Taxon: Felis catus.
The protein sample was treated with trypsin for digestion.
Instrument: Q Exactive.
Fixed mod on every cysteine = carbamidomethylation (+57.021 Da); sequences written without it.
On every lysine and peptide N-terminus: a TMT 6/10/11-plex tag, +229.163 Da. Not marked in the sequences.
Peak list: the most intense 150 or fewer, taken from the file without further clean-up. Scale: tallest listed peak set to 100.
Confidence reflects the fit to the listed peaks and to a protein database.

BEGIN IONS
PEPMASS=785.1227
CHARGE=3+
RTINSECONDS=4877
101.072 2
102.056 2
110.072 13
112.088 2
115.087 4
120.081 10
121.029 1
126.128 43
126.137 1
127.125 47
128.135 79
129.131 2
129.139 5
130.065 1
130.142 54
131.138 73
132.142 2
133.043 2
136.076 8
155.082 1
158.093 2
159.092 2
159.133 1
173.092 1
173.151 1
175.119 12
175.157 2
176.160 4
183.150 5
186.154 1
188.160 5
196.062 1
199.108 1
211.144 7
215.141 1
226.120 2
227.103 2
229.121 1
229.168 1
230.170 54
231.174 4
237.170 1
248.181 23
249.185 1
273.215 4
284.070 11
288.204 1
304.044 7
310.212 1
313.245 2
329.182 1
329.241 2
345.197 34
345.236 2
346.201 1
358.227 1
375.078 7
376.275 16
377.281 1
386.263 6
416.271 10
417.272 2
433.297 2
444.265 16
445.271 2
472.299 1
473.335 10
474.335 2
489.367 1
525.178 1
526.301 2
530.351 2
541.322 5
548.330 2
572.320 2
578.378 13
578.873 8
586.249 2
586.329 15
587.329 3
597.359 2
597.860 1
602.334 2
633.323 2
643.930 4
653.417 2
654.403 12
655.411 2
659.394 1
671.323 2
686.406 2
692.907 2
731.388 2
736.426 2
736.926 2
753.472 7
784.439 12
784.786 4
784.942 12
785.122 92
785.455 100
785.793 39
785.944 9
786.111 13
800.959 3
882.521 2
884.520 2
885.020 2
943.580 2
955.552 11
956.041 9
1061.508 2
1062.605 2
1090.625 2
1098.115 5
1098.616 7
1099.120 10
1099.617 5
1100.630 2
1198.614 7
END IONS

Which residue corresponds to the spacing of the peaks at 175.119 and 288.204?
The observed gap, 113.085, agrees with the residue mass of leucine or isoleucine (L/I), 113.084.

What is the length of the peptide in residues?
Its length is 19 residues.

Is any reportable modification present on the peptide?
Modifications to report: none.

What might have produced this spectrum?
DVPLVESGGDLVKPGGSLR [99%]

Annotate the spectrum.
102.06  Imm-E
112.09  Imm-R-NH3
126.13  reporter
127.13  reporter
128.14  reporter
129.13  reporter
129.14  reporter
130.14  reporter
131.14  reporter
132.14  reporter iso1
158.09  y1-NH3
175.12  y1
230.17  whole tag
231.17  whole tag iso1
288.20  y2
310.21  internal VPL
345.20  b1
346.20  b1 iso1
416.27  a2
417.27  a2 iso1
444.27  b2
445.27  b2 iso1
472.30  y7++
541.32  b3
578.38  y9++
586.33  y6
587.33  y6 iso1
654.40  b4
655.41  b4 iso1
692.91  y12++
736.43  y13++
736.93  y13++ iso1
753.47  b5
785.12  parent+++
785.46  parent+++ iso1
785.79  parent+++ iso2
800.96  y14++
882.52  b6
884.52  b13++
885.02  b13++ iso1
943.58  y7
955.55  y17++
1198.61  b10

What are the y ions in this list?
y1, y2, y6, y7, y9, y12, y13, y14 and y17.

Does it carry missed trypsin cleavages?
None were missed.

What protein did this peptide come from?
IgH variable region (A0A291NGT3), residues 20 to 38.

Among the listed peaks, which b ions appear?
b1, b2, b3, b4, b5, b6, b10 and b13.